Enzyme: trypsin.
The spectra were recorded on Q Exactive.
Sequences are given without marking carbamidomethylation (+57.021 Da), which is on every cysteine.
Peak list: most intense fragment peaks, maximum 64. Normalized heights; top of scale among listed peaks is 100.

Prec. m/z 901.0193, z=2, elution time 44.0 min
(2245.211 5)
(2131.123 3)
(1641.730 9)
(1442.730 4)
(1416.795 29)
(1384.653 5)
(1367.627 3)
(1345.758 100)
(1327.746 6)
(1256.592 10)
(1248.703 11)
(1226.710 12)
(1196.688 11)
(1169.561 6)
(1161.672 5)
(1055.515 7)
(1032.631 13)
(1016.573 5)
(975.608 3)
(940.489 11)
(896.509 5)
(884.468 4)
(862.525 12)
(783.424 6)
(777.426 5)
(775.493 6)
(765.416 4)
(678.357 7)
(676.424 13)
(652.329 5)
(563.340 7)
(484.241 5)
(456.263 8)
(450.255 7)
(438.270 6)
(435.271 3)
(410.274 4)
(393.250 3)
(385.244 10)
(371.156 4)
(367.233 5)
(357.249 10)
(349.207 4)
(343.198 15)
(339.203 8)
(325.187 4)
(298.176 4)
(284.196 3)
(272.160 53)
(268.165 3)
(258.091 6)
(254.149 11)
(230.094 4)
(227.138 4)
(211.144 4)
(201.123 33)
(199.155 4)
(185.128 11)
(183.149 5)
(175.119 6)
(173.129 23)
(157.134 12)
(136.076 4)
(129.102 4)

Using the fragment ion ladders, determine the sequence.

For the precursor at m/z 901.0193 in charge state 2+, the neutral mass is 1800.024 Da.

y series from the C-terminal end, starting value H2O + H+ (19.018):
y? 349.207: +330.189 = a gap of unknown composition
y? 450.255: +101.048 = T
y? 563.340: +113.085 = L/I
y? 676.424: +113.084 = L/I
y? 775.493: +99.069 = V
y? 862.525: +87.032 = S
y? 975.608: +113.083 = L/I
y? 1032.631: +57.023 = G
y? 1161.672: +129.041 = E
y? 1248.703: +87.031 = S
y? 1345.758: +97.055 = P
y? 1416.795: +71.037 = A
From the final y ion to the full peptide (MH+): 384.24 = a gap of unknown composition

b-ion ladder, read starting at the N-terminus, from a single proton (1.007):
b2 201.123: +200.116 = a gap that could be L/I + S, or T + V
b3 272.160: +71.037 = A
b4 385.244: +113.084 = L/I

That gives {200.116}ALAPSEGLSVLLT{330.189}; these steps do not settle the rest. Any L could be I.

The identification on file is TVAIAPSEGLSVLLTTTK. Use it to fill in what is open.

TV accounts for the 200.116 gap (calc. 200.116).
TTK accounts for the 330.189 gap (calc. 330.190).
Whole peptide: calculated 1800.024 Da, measured 1800.024.

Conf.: confident, 99%
What each peak is: 349.207 = y3 | 450.255 = y4 | 563.340 = y5 | 676.424 = y6 | 775.493 = y7 | 862.525 = y8 | 975.608 = y9 | 1032.631 = y10 | 1161.672 = y11 | 1248.703 = y12 | 1345.758 = y13 | 1416.795 = y14 | 201.123 = b2 | 272.160 = b3 | 385.244 = b4 | 129.102 = y1-H2O | 1327.746 = y13-H2O | 254.149 = b3-H2O | 367.233 = b4-H2O | 438.270 = b5-H2O | 173.129 = a2 | 357.249 = a4 | 157.134 = int(AI-CO) | 185.128 = int(AI) | 284.196 = int(VAI) | 371.156 = int(PSEG) | 484.241 = int(PSEGL)